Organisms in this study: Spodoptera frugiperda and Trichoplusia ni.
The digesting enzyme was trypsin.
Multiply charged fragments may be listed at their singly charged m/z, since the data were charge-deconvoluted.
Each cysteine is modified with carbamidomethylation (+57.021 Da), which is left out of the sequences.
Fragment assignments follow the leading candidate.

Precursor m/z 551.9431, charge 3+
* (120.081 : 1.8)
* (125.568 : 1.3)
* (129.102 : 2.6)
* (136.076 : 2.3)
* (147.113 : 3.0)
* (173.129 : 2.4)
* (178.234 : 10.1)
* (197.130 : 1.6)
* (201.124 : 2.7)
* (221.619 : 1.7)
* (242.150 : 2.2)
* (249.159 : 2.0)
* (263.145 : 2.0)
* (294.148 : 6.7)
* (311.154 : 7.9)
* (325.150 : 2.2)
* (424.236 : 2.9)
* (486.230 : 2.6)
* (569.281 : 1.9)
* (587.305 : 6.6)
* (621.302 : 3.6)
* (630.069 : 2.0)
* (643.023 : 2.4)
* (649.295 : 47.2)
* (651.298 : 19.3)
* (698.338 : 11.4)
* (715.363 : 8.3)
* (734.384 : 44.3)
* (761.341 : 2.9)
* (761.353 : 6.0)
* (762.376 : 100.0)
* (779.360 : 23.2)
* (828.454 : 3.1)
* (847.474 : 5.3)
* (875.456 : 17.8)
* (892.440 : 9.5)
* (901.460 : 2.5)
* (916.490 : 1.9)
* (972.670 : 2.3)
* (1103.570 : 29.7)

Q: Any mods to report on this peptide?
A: Yes, it carries oxidation on M12.

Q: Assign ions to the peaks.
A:
762.376 → b(6)
649.295 → b(5)
734.384 → a(6)
779.360 → y(6)
651.298 → y(5)
875.456 → b(7)
892.440 → y(7)
715.363 → y(6)-CH4SO
294.148 → y(2)
587.305 → y(5)-CH4SO
761.353 → y(6)-H2O
621.302 → a(5)
147.113 → y(1)
486.230 → b(4)
129.102 → y(1)-H2O
136.076 → imm(Y)
242.150 → int IQ
325.150 → b(5)(2+)

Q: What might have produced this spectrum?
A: AEREYIIQEDLM(+15.99)K
Confidence: 0.99